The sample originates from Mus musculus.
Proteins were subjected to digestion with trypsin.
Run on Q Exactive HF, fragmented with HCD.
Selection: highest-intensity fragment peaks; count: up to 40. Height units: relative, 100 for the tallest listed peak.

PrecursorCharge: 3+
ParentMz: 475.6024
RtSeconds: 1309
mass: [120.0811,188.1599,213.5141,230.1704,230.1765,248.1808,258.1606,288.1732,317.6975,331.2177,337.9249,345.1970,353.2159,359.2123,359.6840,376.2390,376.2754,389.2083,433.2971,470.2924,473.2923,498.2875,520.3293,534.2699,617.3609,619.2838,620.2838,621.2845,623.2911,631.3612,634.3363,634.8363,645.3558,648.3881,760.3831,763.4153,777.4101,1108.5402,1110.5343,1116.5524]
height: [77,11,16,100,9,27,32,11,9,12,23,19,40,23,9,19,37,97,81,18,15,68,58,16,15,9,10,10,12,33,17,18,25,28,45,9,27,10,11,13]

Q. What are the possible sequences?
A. [+229.1629]-ERFDQSGK[+229.1629]
Est. probability: 0.99

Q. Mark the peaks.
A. immonium F 120.0811, intact tag 230.1704, b2^2+ 258.1606, a1 331.2177, b1 359.2123, y1 376.2754, b4^2+ 389.2083, y2 433.2971, b2-NH3 498.2875, y3 520.3293, y4-NH3 631.3612, b3-NH3 645.3558, y4 648.3881, b4-NH3 760.3831, y5 763.4153, b4 777.4101

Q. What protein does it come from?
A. Tubulin polymerization-promoting protein (Tppp, Q7TQD2), residues 177 to 184.